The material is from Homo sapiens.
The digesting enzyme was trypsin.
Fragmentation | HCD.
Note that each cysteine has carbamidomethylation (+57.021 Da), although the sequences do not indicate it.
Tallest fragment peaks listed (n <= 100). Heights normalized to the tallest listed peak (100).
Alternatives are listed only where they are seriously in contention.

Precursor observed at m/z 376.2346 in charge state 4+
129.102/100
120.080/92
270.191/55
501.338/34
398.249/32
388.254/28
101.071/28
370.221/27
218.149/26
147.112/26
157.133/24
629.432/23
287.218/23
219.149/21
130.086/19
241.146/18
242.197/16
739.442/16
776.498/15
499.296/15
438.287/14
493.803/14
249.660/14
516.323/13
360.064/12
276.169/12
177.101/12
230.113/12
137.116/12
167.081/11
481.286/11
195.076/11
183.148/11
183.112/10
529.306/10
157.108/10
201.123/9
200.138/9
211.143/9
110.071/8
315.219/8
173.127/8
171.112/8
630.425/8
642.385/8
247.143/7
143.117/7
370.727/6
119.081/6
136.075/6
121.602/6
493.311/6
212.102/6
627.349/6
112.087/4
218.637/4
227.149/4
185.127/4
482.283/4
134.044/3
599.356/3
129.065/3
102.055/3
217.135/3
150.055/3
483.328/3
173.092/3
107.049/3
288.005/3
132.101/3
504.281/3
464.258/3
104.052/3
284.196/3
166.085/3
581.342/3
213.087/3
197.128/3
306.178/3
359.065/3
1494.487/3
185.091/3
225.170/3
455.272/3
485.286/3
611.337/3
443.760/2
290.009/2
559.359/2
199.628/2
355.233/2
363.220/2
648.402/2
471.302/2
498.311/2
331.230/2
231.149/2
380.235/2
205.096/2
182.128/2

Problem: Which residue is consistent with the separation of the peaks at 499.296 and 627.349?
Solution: The match is glutamine (Q): gap 128.053, residue mass 128.059.

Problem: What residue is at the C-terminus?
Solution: It is lysine (K).

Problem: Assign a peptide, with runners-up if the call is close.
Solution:
- RLQTQVFKLGLAK, probability 99%

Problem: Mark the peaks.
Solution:
- 147.112: y1
- 218.149: y2
- 331.230: y3
- 388.254: y4
- 501.338: y5
- 629.432: y6
- 315.219: y6^2+
- 776.498: y7
- 438.287: y8^2+
- 270.191: b2
- 398.249: b3
- 199.628: b3^2+
- 499.296: b4
- 627.349: b5
- 129.102: y1-H2O
- 130.086: y1-NH3
- 200.138: y2-H2O
- 201.123: y2-NH3
- 493.803: y9-NH3^2+
- 380.235: b3-H2O
- 481.286: b4-H2O
- 241.146: b4-H2O^2+
- 242.197: a2
- 471.302: a4
- 599.356: a5
- 143.117: internal LG-CO
- 157.133: internal LA-CO
- 171.112: internal LG
- 185.127: internal LA
- 212.102: internal QT-H2O
- 219.149: internal VF-CO
- 230.113: internal QT
- 247.143: internal VF
- 276.169: internal FK
- 284.196: internal LGL
- 355.233: internal LGLA
- 101.071: imm(Q)
- 112.087: imm(R-NH3)
- 120.080: imm(F)

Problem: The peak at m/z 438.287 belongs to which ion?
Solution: Ion y8^2+ is the peak at m/z 438.287: the last 8 residues (VFKLGLAK), charge 2+.

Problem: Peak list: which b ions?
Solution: b2, b3, b4 and b5.

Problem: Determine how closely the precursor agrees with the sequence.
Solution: Calculation gives m/z 376.2358, hence an error of -3.1 ppm.

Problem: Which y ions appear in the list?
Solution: y1, y2, y3, y4, y5, y6, y7 and y8.